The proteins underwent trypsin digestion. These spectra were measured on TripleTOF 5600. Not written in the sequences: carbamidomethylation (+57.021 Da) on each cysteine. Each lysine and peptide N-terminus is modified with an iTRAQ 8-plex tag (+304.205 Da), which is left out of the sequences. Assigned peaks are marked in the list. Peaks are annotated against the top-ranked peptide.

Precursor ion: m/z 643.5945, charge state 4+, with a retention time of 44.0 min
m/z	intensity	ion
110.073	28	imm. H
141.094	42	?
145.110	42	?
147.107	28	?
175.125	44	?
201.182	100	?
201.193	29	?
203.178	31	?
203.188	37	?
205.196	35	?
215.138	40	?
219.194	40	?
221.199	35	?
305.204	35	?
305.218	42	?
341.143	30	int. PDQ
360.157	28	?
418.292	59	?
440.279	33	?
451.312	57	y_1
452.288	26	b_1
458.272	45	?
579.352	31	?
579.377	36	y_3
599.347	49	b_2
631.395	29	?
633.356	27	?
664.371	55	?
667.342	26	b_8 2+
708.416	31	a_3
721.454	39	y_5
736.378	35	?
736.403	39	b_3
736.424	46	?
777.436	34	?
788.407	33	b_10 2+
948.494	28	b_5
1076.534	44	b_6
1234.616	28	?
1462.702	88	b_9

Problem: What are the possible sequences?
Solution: FFHPDQWAELFQAAGAK, confident, 99%